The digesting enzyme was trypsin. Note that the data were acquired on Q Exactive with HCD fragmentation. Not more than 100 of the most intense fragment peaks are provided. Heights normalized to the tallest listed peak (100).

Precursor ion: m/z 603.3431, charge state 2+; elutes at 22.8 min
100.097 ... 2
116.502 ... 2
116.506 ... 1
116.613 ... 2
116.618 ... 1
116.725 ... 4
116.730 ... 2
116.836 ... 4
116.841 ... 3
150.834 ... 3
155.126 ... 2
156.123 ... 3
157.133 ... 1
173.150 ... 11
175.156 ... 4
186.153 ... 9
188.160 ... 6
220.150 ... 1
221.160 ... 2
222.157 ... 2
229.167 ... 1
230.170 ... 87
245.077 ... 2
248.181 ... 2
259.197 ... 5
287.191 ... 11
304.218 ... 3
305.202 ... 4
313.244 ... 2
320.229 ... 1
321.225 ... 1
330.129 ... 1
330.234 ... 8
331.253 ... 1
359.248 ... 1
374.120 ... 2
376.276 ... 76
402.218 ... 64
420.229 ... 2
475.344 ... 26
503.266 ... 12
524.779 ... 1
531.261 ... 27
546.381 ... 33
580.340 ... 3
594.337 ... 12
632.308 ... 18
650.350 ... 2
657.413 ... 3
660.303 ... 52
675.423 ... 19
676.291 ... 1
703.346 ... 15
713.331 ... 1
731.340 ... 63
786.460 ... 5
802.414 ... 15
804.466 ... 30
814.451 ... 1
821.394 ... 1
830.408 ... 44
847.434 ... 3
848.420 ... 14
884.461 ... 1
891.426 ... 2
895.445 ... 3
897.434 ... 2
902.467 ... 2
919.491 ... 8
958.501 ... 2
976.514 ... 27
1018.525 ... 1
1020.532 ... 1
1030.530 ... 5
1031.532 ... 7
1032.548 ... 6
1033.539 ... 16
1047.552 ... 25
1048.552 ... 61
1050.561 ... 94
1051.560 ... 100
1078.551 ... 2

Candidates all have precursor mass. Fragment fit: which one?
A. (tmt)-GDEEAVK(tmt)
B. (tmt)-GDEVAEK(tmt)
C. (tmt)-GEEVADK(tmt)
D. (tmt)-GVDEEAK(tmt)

A. Matching the b and y ions to the spectrum gives 12 for A, 8 for B, 4 for C and 4 for D.

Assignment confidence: 0.99
Annotation: 230.170: intact tag, 245.077: internal-DE, 259.197: a1, 287.191: b1, 330.129: internal-EEA, 359.248: y1-NH3, 374.120: internal-DEE, 376.276: y1, 402.218: b2, 475.344: y2, 503.266: a3, 531.261: b3, 546.381: y3, 594.337: prec-H2O++, 632.308: a4, 657.413: y4-H2O, 660.303: b4, 675.423: y4, 703.346: a5, 713.331: b5-H2O, 731.340: b5, 786.460: y5-H2O, 802.414: a6, 804.466: y5, 830.408: b6, 902.467: y6-NH3, 919.491: y6